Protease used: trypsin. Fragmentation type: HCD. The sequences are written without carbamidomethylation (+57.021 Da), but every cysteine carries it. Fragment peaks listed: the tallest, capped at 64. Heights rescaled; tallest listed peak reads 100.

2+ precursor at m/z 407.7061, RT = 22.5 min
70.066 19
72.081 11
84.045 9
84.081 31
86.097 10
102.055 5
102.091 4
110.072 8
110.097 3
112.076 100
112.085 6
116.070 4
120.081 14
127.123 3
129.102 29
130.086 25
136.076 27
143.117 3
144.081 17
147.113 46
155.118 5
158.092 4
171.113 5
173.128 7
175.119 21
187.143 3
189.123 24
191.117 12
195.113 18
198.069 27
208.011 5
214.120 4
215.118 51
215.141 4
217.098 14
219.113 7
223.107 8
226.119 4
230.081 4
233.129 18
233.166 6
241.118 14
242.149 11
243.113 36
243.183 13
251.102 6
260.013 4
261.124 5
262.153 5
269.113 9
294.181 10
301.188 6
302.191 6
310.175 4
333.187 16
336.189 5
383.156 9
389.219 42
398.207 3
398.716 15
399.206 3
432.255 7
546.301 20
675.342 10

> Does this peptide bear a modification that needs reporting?
The answer is yes: acetylation on the N-terminus.

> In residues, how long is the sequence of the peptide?
It contains 7 residues.

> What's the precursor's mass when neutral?
813.398 Da, the result of (m/z minus 1.00728) times 2.

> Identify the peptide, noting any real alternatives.
(+42.01)-PENVASR, 0.99

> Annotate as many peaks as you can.
70.066 imm P, 72.081 imm V, 84.045 imm E-H2O, 102.055 imm E, 112.076 a1+, 158.092 y1-NH3+, 175.119 y1+, 241.118 a2+, 251.102 b2-H2O+, 262.153 y2+, 269.113 b2+, 333.187 y3+, 383.156 b3+, 432.255 y4+, 546.301 y5+, 675.342 y6+

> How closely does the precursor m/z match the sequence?
-0.5 ppm, based on a calculated m/z of 407.7063.

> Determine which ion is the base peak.
Ion: a1+. m/z: 112.076. Corresponds to the first residue (P), charge 1+, minus CO.

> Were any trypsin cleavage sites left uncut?
It has none.